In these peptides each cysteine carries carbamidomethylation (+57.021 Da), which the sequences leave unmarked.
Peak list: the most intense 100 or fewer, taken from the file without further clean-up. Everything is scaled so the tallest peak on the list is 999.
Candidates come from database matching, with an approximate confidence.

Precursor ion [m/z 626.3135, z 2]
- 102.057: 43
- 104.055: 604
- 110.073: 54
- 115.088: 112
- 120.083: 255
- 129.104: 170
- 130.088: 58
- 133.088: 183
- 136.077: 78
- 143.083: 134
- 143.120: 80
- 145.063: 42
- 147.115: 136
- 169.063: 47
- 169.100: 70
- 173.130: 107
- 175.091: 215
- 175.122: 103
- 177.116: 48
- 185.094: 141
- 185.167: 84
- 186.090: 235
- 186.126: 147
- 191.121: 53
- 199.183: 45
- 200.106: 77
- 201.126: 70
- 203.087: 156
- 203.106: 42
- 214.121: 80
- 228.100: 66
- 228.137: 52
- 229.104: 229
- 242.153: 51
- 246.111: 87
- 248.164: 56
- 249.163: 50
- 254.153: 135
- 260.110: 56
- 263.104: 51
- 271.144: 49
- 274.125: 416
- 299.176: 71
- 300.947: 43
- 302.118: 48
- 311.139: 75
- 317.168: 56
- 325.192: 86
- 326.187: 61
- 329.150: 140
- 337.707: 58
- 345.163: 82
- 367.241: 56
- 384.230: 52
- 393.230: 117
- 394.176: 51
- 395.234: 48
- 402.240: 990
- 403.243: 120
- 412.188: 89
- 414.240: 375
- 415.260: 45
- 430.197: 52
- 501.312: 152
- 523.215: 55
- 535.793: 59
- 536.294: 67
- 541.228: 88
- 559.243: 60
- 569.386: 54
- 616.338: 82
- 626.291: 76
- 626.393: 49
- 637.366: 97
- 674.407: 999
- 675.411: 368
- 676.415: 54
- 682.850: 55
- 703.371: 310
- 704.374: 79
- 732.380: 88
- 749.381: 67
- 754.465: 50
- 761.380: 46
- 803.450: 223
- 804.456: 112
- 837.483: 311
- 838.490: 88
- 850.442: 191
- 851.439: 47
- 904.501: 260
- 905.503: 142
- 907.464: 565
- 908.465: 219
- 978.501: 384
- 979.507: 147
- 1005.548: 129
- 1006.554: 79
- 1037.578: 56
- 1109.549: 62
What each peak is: 147.115 y_1 +K | 248.164 y_2 +T | 402.240 y_4 +PG | 501.312 y_5 +V | 616.338 y_6 +D | 703.371 y_7 +S | 850.442 y_8 +F | 907.464 y_9 +G | 978.501 y_10 +A | 1109.549 y_11 +M | 143.083 b_2 +AA | 274.125 b_3 +M | 345.163 b_4 +A | 129.104 y_1-H2O | 130.088 y_1-NH3 | 384.230 y_4-H2O | 115.088 a_2 | 317.168 a_4 | 254.153 int VPG | 260.110 int MAG | 104.055 imm M | 120.083 imm F | 403.243 y_4 isotope | 704.374 y_7 isotope | 851.439 y_8 isotope | 908.465 y_9 isotope | 979.507 y_10 isotope
Putative peptide: AAMAGFSDVPGTK
Match probability: 99%
Not ruled out: -
Modifications: none | Monoisotopic mass: 1250.5965 Da | Intensity explained: 42% | Cleavages seen: 10 of 12 | Taxon: Carnobacterium maltaromaticum
Apparently also in the isolation window: SGTTTEPAIAFR, charge 2, m/z 625.83; its peaks: 145.063 b_2 | 175.122 y_1 | 246.111 b_3 | 393.230 y_3 | 674.407 y_6 | 803.450 y_7 | 904.501 y_8 | 1005.548 y_9

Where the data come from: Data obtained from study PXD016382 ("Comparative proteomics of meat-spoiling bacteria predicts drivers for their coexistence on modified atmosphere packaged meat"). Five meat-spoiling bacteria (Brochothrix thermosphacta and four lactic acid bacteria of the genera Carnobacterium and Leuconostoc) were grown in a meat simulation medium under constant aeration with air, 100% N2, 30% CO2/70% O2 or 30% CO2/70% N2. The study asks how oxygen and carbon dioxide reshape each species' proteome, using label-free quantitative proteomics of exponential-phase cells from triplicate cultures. Conditions of this sample: material: bacterial cells; medium: meat simulation medium; time: exponential growth phase. Protease for the digest: trypsin. These are HCD spectra acquired on Q Exactive HF-X.